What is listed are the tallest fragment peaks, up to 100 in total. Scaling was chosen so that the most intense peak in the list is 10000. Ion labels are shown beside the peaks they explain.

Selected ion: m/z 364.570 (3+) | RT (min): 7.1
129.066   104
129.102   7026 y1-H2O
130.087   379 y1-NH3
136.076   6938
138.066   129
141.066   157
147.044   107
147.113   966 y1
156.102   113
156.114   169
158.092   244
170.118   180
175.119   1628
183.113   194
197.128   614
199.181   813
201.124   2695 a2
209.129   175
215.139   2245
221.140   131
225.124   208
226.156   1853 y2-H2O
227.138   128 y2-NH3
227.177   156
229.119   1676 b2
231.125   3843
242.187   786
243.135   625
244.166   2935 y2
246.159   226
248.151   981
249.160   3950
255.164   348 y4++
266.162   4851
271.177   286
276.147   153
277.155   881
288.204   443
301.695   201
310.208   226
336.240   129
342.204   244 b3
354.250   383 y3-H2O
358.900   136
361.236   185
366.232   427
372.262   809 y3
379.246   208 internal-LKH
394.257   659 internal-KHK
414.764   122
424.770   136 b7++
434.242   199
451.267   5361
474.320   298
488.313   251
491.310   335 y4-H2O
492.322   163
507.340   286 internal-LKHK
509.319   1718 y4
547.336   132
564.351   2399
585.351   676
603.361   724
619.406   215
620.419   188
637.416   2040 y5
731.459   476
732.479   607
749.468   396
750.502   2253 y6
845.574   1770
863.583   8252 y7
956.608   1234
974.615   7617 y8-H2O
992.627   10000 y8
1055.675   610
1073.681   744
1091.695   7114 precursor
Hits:
#1 VELLKHKPK [firm, 99%]
Share of listed intensity explained: 55%
Protein: Albumin (ALB, P02769)
Position in protein: 553-561
Residues the ladder does not order: none

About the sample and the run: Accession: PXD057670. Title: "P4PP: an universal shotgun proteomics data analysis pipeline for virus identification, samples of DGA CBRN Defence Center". Sample details: strain: Vero; material: cell culture supernatant; extract: SP3 bead-based trypsin digest. Proteolytic enzyme: trypsin. The spectra were recorded on Q Exactive.